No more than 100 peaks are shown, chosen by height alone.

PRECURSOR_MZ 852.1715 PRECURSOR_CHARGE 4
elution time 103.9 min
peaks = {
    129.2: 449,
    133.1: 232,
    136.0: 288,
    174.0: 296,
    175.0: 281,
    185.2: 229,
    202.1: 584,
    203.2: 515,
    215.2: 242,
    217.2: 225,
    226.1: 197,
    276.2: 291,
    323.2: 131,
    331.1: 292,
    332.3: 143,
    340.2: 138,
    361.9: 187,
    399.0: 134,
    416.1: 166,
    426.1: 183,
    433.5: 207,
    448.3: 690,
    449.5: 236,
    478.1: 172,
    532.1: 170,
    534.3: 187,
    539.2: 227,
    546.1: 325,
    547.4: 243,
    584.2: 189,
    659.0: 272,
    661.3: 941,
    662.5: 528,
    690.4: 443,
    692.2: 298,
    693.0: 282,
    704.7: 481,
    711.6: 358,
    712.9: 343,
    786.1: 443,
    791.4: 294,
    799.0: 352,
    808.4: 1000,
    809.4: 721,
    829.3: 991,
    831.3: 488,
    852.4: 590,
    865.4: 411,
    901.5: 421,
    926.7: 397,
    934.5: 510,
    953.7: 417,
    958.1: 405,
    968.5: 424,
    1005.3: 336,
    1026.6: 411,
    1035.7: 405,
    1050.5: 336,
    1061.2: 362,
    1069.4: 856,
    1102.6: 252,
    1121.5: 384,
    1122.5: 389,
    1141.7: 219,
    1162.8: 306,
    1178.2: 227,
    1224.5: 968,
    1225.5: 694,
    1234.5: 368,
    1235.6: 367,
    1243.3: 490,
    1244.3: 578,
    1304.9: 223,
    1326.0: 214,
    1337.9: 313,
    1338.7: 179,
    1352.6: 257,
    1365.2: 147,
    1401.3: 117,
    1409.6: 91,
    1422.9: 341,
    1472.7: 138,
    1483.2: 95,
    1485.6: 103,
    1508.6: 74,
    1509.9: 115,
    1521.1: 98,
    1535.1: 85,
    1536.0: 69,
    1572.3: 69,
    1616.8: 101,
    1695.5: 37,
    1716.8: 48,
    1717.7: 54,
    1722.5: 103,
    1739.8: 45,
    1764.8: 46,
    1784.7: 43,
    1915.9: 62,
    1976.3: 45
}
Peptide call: NSEFQVHEIVSHFLYTHLCAEIFNVATTR [99%]
PTMs: none
Formula: C154H229N41O45S
Monoisotopic mass: 3404.6612 Da
Precursor error: -1.3 ppm
Intensity explained: 39%
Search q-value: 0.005
From protein: Arachidonate 12-lipoxygenase, 12R type S homeolog (alox12b.S, Q5FWK8)
Residues: 356-384
Protein's organism: Xenopus laevis
Order not fixed by the main ion series: N1-S2, H7-H12, L14-H17, A26-T27, T28-R29
Fragment matches:
mz,ion
136.0,imm. Y
174.0,a2
202.1,b2
276.2,y2
331.1,b3
448.3,y4
449.5,y4 iso1
478.1,b4
547.4,y5
661.3,y6
690.4,b17^3
704.7,b12^2
786.1,b20^3
791.4,y7-NH3
808.4,y7
829.3,b21^3
901.5,y23^3
926.7,y16^2
934.5,y24^3
1050.5,y9
1121.5,y10
1224.5,y11
1225.5,y11 iso1
1243.3,b21^2
1337.9,y12

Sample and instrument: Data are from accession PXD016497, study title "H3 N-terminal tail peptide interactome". Species: Xenopus laevis. Recorded for this sample: material: egg extract; extract: biotinylated H3.3 N-terminal tail peptide pull-down, streptavidin beads. Protease used: trypsin. Spectra from Orbitrap Fusion, fragmentation method HCD. Low-resolution MS/MS; allow 0.5 m/z on fragment masses.